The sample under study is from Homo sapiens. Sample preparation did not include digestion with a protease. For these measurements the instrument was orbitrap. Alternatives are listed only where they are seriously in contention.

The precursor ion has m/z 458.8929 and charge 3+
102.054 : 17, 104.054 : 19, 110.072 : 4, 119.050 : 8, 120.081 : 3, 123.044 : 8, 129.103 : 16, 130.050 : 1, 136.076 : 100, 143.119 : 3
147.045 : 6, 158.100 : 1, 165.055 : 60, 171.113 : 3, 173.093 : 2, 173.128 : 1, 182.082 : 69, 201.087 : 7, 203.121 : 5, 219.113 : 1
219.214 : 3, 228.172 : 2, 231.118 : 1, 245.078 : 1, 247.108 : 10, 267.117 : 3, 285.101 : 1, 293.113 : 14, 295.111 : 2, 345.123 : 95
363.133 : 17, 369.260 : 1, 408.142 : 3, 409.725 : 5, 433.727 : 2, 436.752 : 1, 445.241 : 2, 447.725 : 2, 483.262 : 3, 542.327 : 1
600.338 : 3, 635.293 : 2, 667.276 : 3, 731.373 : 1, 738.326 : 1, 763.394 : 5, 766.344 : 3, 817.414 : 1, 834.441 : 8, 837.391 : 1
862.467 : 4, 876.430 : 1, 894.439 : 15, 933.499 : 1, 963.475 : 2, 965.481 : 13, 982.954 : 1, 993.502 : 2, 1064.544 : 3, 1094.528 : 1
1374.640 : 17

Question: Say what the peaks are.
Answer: {"y1+ +Y": 182.082, "b2+ +KV": 228.172, "b5+ +KDE": 600.338, "b6+ +Y": 763.394, "b7+ +M": 894.439, "b7++": 447.725, "b8+ +V": 993.502, "b9+ +A": 1064.544, "y2-H2O+": 293.113, "b7-H2O+": 876.430, "internal DEY": 408.142, "immonium E": 102.054, "immonium M": 104.054, "immonium Y": 136.076}

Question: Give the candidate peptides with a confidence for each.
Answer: KVKDEYMVAEY, very strong

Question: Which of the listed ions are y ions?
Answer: y1.

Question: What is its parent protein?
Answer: Zinc finger protein 148 (ZNF148, Q9UQR1), residues 354 to 364.